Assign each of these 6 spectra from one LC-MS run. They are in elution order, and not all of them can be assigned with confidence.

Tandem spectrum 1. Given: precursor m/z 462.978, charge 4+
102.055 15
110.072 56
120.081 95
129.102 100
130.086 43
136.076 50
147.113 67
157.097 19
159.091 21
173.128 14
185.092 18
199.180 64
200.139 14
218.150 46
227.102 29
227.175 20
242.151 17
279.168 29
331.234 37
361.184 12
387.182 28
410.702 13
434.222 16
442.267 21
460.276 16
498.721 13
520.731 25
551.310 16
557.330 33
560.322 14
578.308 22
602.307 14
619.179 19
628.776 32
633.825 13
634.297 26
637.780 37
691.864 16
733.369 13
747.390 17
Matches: {"EDYKFHHTFSPEIAK": "very likely, 90%"}
Matched intensity: 64%
Cleavages seen: 5 of 14
Observed mass: 1847.883 Da
Labelled peaks: 147.113 [y1], 218.150 [y2], 331.234 [y3], 460.276 [y4], 557.330 [y5], 279.168 [y5²⁺], 129.102 [y1-H2O], 130.086 [y1-NH3], 200.139 [y2-H2O], 442.267 [y4-H2O], 520.731 [b8-H2O²⁺], 637.780 [b10-H2O²⁺], 102.055 [a1], 157.097 [internal SP-CO], 185.092 [internal SP], 227.102 [internal PE], 110.072 [Imm-H], 120.081 [Imm-F], 136.076 [Imm-Y]

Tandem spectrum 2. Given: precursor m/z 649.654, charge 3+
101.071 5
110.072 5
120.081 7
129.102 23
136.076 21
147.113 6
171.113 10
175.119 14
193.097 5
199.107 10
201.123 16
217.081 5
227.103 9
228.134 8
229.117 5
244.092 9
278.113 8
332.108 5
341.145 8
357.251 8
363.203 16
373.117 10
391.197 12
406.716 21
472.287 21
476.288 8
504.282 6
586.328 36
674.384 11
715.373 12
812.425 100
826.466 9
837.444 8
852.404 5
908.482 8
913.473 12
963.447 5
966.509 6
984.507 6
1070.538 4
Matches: {"LGGYLSEDQATPENPTVR": "near certain, 99%"}
Matched intensity: 76%
Cleavages seen: 11 of 17
Observed mass: 1945.940 Da
Labelled peaks: 175.119 [y1], 472.287 [y4], 586.328 [y5], 715.373 [y6], 812.425 [y7], 406.716 [y7²⁺], 913.473 [y8], 984.507 [y9], 171.113 [b2], 228.134 [b3], 391.197 [b4], 504.282 [b5], 963.447 [b9], 363.203 [a4], 476.288 [a5], 199.107 [internal TP], 201.123 [internal LS], 217.081 [internal SE], 227.103 [internal PE], 244.092 [internal DQ], 278.113 [internal GGY], 332.108 [internal SED], 341.145 [internal PEN], 101.071 [Imm-Q], 136.076 [Imm-Y]

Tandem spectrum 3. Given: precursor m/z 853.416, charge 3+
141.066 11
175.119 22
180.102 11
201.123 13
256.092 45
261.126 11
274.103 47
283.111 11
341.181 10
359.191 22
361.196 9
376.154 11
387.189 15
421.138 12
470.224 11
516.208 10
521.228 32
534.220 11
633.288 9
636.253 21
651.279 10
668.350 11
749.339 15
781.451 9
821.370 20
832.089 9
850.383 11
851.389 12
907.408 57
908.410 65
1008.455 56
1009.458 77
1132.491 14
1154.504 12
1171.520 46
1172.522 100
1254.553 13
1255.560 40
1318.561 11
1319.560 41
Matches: {"[Gln->pyro-Glu]-QVSLSDRESM[Oxidation]PYTNAVIHEVQR": "toss-up, 60%", "something else": "toss-up, 40%"}
Observed mass: 2557.226 Da
Labelled peaks: 175.119 [y1], 668.350 [y5], 1132.491 [b10]
Likely also present: GTDIM[Oxidation]YTGTLDC[Carbamidomethyl]WR (2+, m/z 852.87): 274.103 [b3], 361.196 [y2], 387.189 [b4], 521.228 [y3], 534.220 [b5], 636.253 [y4], 749.339 [y5], 850.383 [y6], 907.408 [y7], 1008.455 [y8], 1171.520 [y9], 1318.561 [y10]

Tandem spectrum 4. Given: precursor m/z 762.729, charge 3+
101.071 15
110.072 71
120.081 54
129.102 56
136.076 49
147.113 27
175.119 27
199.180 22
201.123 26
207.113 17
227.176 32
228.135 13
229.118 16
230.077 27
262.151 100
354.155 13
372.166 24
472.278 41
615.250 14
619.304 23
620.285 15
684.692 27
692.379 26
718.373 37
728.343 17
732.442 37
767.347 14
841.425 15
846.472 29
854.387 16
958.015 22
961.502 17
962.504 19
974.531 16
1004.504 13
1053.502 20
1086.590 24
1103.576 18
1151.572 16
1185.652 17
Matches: {"SFHNELLTQLEQKVELDSR": "near certain, 99%"}
Matched intensity: 62%
Cleavages seen: 12 of 18
Observed mass: 2285.165 Da
Labelled peaks: 175.119 [y1], 262.151 [y2], 619.304 [y5], 718.373 [y6], 846.472 [y7], 974.531 [y8], 1103.576 [y9], 958.015 [y16²⁺], 684.692 [y17³⁺], 372.166 [b3], 615.250 [b5], 728.343 [b6], 841.425 [b7], 354.155 [b3-H2O], 1053.502 [b9-NH3], 1004.504 [b17-NH3²⁺], 207.113 [a2], 199.180 [internal LL-CO], 201.123 [internal VE-CO], 227.176 [internal LL], 229.118 [internal VE], 101.071 [Imm-Q], 110.072 [Imm-H], 120.081 [Imm-F]

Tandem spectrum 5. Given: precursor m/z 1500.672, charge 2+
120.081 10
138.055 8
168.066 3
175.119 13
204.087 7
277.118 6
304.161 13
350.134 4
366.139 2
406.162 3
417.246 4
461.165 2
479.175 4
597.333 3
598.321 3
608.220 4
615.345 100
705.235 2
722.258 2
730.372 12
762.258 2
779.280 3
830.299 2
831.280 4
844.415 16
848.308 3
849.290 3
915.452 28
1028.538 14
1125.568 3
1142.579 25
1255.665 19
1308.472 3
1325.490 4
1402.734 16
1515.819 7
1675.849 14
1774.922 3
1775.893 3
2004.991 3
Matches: {"SDFEENGSMDNVC[Carbamidomethyl]LFLNLANDPTIER": "near certain, 99%"}
Matched intensity: 91%
Cleavages seen: 19 of 25
Observed mass: 2999.329 Da
Labelled peaks: 175.119 [y1], 304.161 [y2], 417.246 [y3], 615.345 [y5], 730.372 [y6], 844.415 [y7], 915.452 [y8], 1028.538 [y9], 1142.579 [y10], 1255.665 [y11], 1402.734 [y12], 1515.819 [y13], 1675.849 [y14], 1774.922 [y15], 350.134 [b3], 479.175 [b4], 608.220 [b5], 722.258 [b6], 779.280 [b7], 1325.490 [b12], 597.333 [y5-H2O], 598.321 [y5-NH3], 461.165 [b4-H2O], 705.235 [b6-NH3], 762.258 [b7-NH3], 848.308 [b8-H2O], 849.290 [b8-NH3], 1308.472 [b12-NH3], 277.118 [internal FE], 406.162 [internal FEE], 120.081 [Imm-F]

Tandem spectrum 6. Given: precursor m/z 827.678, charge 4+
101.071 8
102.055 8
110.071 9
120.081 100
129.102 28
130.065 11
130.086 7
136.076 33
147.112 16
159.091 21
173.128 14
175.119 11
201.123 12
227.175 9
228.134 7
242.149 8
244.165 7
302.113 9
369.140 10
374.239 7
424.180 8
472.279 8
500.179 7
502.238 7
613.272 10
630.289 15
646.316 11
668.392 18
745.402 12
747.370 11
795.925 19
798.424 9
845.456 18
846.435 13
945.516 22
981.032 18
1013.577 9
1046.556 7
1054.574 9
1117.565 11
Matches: {"QAADMILLDDNFASIVTGVEEGRLIFDNLK": "very likely, 90%"}
Matched intensity: 60%
Cleavages seen: 9 of 29
Observed mass: 3306.683 Da
Labelled peaks: 147.112 [y1], 374.239 [y3], 745.402 [y13²⁺], 795.925 [y14²⁺], 845.456 [y15²⁺], 945.516 [y17²⁺], 981.032 [y18²⁺], 1054.574 [y19²⁺], 630.289 [b6], 129.102 [y1-H2O], 130.086 [y1-NH3], 369.140 [b4-NH3], 500.179 [b5-NH3], 101.071 [a1], 173.128 [internal SI-CO], 201.123 [internal SI], 227.175 [internal IL], 228.134 [internal NL], 102.055 [Imm-E], 120.081 [Imm-F]

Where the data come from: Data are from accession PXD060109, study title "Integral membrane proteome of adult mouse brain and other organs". The material is from Mus musculus. Experimental condition: genotype: wild type; material: kidney; extract: integral membrane fraction (carbonate-extracted); time: adult. Enzyme: trypsin.